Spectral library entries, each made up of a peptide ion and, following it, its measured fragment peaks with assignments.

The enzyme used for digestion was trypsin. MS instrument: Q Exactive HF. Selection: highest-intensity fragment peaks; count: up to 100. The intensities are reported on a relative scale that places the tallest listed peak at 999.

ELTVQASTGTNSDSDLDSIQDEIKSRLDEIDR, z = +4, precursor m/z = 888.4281
{3285.416, 78}
{2953.995, 82}
{2089.278, 82}
{1414.690, 231}
{1282.597, 115}
{1282.119, 114} = y22^2+
{1225.086, 269} = y21^2+
{1182.064, 119}
{1181.579, 139} = y20^2+
{1146.595, 176}
{1145.603, 97}
{1124.056, 205} = y19^2+
{1085.498, 84} = b11-NH3
{1080.537, 87} = y18^2+
{1047.547, 165}
{1046.544, 111}
{1023.035, 217} = y17^2+
{966.491, 192} = y16^2+
{957.484, 89} = y16-H2O^2+
{934.460, 132}
{933.440, 175}
{908.981, 327} = y15^2+
{903.415, 97}
{870.391, 134}
{819.403, 178}
{808.917, 118} = y13^2+
{748.360, 144}
{747.345, 189}
{744.881, 72} = y12^2+
{675.292, 101}
{657.294, 110}
{642.349, 137} = b6
{624.342, 239} = b6-H2O
{576.223, 87}
{574.252, 137}
{553.296, 136} = b5-H2O
{532.277, 402} = y4
{471.222, 69}
{443.249, 92} = b4
{427.184, 127}
{425.238, 625} = b4-H2O
{425.180, 96}
{415.255, 106} = a4
{407.230, 237}
{403.230, 165} = y3
{397.244, 280}
{379.234, 272}
{353.146, 85}
{344.822, 74}
{344.182, 490} = b3
{338.144, 69}
{329.182, 309} = internal-TVQ
{329.144, 110}
{326.171, 999} = b3-H2O
{311.172, 103} = internal-TVQ-H2O
{310.152, 215}
{308.160, 433}
{301.993, 133}
{301.950, 337}
{300.156, 77}
{299.171, 127} = internal-VQA
{298.176, 103}
{298.140, 98}
{280.169, 69}
{267.109, 116}
{243.134, 544} = b2
Assignment confidence: 99%